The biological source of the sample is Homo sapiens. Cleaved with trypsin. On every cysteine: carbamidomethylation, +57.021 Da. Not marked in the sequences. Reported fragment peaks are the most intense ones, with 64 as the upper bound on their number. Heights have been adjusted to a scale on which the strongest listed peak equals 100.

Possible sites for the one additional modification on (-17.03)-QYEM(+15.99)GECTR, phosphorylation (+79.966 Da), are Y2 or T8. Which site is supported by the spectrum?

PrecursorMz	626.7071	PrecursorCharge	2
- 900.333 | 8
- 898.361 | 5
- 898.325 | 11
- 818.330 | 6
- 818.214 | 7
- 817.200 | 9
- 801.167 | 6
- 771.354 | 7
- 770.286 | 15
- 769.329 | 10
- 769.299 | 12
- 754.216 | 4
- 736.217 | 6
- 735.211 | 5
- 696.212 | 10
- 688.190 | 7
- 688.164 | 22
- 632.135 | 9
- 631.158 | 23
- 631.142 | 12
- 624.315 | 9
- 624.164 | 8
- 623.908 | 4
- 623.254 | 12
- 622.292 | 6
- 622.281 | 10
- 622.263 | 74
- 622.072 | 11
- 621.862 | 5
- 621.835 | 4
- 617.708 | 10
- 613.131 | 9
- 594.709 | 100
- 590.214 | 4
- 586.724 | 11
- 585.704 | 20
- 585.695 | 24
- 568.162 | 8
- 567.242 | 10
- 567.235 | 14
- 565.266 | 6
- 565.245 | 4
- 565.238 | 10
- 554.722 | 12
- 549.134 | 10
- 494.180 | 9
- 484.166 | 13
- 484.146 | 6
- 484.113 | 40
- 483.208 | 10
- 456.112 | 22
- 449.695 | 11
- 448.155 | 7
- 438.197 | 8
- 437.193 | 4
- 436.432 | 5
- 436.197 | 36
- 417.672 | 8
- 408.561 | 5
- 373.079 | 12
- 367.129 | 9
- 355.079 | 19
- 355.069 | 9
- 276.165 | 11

With the modification at Y2, the peptide reads (-17.03)-QY(+79.97)EM(+15.99)GECTR. A fit to y3 at 436.197, b3 at 484.113 and y5 at 622.263 is obtained with Y2 and not with T8.

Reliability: 99%
Matched peaks: 276.165: y2, 436.197: y3, 565.238: y4, 622.263: y5, 769.299: y6, 898.325: y7, 355.069: b2, 484.113: b3, 631.142: b4, 688.164: b5, 817.200: b6, 613.131: b4-H2O, 624.164: b5-CH4SO, 456.112: a3, 617.708: precursor-H2O++